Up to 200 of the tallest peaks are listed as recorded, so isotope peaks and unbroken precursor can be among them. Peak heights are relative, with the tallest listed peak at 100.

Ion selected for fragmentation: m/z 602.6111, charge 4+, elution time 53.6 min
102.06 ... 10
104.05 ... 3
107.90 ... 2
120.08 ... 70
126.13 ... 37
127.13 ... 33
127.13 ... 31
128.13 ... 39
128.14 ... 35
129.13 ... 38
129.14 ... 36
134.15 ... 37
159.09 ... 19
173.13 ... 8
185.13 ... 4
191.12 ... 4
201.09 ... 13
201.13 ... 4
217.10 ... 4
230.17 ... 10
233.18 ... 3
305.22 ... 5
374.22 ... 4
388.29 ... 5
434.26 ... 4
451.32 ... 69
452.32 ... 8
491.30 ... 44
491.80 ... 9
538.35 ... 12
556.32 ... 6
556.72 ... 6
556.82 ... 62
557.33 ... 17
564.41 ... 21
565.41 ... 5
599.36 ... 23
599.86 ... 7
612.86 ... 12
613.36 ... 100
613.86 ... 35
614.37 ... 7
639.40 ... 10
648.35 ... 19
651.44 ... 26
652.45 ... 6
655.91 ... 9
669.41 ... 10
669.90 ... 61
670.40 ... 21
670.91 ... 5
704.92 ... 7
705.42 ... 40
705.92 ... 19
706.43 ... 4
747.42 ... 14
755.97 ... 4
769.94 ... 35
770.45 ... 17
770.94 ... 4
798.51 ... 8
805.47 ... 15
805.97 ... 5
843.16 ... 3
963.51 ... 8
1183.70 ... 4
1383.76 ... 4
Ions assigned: 451.32 = y1 | 564.41 = y2 | 651.44 = y3 | 798.51 = y4 | 434.26 = b1 | 491.30 = b3++ | 556.82 = b4++ | 613.36 = b5++ | 669.90 = b6++ | 705.42 = b7++ | 769.94 = b8++ | 805.47 = b9++ | 704.92 = y10-H2O++ | 173.13 = internal-SL-CO | 185.13 = internal-LA | 201.09 = internal-AE | 201.13 = internal-SL | 102.06 = imm(E) | 104.05 = imm(M) | 120.08 = imm(F) | 305.22 = intact tag | 126.13 = reporter | 127.13 = reporter | 127.13 = reporter | 128.13 = reporter | 128.14 = reporter | 129.13 = reporter | 129.14 = reporter | 134.15 = reporter | 452.32 = y1 M+1 | 491.80 = b3++ M+1 | 565.41 = y2 M+1 | 613.86 = b5++ M+1 | 614.37 = b5++ M+2 | 652.45 = y3 M+1 | 670.40 = b6++ M+1 | 705.92 = b7++ M+1 | 770.45 = b8++ M+1 | 805.97 = b9++ M+1
Peptide call: (+304.21)-EK(+304.21)DMLLAEAFSLK(+304.21)
Assignment confidence: very high, 99%
PTMs: a TMTpro tag on the N-terminus, a TMTpro tag on K2 and a TMTpro tag on K13
Calculated mass: 2406.4014 Da
Precursor mass error: +5.8 ppm
Explained intensity: 82%
Bonds covered: 11 of 12
From protein: Unconventional myosin-XVIIIa (Myo18a, Q9JMH9)
Measured neutral mass: 2406.415 Da
Stretches of unproven order: K2-D3

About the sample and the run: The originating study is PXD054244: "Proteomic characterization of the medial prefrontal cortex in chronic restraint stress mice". Organism: Mus musculus. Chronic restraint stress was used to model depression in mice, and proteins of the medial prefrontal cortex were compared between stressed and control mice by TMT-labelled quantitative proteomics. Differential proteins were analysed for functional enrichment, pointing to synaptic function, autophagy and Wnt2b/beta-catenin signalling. Experimental condition: material: medial prefrontal cortex. The proteins were cleaved with trypsin. Instrument = Orbitrap Fusion Lumos.